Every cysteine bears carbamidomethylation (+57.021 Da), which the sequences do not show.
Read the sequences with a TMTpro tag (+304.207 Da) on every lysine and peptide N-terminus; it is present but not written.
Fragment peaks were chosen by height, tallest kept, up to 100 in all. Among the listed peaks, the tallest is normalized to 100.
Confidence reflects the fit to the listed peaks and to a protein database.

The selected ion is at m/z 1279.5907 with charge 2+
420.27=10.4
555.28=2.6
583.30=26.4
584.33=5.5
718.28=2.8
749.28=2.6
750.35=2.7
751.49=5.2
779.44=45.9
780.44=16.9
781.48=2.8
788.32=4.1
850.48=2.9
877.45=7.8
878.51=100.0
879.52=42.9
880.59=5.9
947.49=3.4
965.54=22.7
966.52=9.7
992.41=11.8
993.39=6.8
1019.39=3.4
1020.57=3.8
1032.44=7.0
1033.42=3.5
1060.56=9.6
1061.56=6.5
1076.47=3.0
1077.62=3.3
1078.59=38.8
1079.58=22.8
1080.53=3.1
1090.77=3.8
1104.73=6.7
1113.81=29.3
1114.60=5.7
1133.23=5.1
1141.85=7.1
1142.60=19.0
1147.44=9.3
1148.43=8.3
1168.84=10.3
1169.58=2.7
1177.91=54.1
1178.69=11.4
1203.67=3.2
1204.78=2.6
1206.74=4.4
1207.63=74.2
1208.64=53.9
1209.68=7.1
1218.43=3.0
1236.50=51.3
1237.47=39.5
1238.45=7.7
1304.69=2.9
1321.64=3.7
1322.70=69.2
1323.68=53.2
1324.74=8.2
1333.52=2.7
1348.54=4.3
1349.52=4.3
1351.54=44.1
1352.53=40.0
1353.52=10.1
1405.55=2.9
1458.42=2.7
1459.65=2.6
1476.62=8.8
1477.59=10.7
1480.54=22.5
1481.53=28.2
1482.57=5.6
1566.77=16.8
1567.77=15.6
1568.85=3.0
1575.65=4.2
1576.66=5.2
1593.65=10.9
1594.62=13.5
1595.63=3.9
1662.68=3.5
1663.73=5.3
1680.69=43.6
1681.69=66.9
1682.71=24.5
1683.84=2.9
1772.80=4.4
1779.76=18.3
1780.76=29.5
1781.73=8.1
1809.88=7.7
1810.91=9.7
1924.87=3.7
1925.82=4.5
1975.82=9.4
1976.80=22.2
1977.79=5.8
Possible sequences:
1. SLDGLSEACGGAGSSGSAESGAGGGR, 0.60
Assigned peaks: 992.41 y12, 1207.63 y15, 1321.64 y17, 1481.53 y18, 1681.69 y20, 877.45 b6, 1077.62 b8, 1351.54 b11, 1566.77 b14, 1663.73 y20-18, 1060.56 b8-17, 1333.52 b11-18, 1779.76 b17-18, 993.39 y12 M+1, 1208.64 y15 M+1, 1352.53 b11 M+1, 1482.57 y18 M+1, 1567.77 b14 M+1, 1682.71 y20 M+1

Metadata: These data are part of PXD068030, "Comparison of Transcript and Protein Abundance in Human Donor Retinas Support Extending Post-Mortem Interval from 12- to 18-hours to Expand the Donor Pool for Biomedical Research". The biological material was derived from Homo sapiens. The digest was prepared with trypsin. Peptides were fragmented with CID and the spectra were recorded on Orbitrap Eclipse. Fragment masses are of low resolution, good to about 0.5 m/z.